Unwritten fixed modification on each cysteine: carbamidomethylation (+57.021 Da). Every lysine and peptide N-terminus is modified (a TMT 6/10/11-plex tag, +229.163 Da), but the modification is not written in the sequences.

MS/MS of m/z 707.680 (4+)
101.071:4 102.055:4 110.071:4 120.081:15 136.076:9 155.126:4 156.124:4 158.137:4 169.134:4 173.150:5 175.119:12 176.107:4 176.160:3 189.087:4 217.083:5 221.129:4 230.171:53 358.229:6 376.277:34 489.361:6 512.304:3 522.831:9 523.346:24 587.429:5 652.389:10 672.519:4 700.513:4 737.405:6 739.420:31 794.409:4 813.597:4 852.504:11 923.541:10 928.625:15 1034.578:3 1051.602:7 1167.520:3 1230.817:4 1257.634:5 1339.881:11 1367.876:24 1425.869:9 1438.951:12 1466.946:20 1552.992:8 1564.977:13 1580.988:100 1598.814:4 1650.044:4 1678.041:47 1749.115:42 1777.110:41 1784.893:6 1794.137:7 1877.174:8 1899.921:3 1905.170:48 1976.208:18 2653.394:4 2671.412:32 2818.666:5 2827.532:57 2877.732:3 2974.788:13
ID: ASQKKHVNPVQALSEFK
Reliability: 0.99
Not ruled out: none close
Modified residues: only the fixed ones
Elemental formula: C117[13C]16H219N29[15N]4O33
Protein match: Catenin alpha-1 (CTNNA1, P35221)
Protein positions: 885-901
Fragment annotation: 101.07 is Q immonium | 102.06 is E immonium | 110.07 is H immonium | 120.08 is F immonium | 189.09 is internal SE-CO | 217.08 is internal SE | 230.17 is cleaved tag | 376.28 is y1 | 523.35 is y2 | 652.39 is y3 | 739.42 is y4 | 852.50 is y5 | 923.54 is y6 | 1034.58 is y7-NH3 | 1051.60 is y7 | 1230.82 is b5 | 1339.88 is a6 | 1367.88 is b6 | 1438.95 is a7 | 1466.95 is b7 | 1552.99 is a8 | 1580.99 is b8 | 1650.04 is a9 | 1678.04 is b9 | 1749.12 is a10 | 1777.11 is b10 | 1877.17 is a11 | 1905.17 is b11 | 1976.21 is b12

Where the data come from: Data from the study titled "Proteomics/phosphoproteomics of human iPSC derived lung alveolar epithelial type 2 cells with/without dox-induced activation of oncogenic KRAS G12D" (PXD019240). Organism: Homo sapiens. The sample: strain: iPSC line with NKX2-1 GFP and SFTPC tdTomato reporters; material: iPSC-derived alveolar epithelial type 2 cells; genotype: doxycycline-inducible KRAS G12D in AAVS1; extract: whole proteome; tmt mix: doxycycline vs vehicle. The protein sample was treated with trypsin for digestion. The mass spectrometer was Q Exactive HF-X. Multiply charged fragments may be listed at their singly charged m/z, since the data were charge-deconvoluted.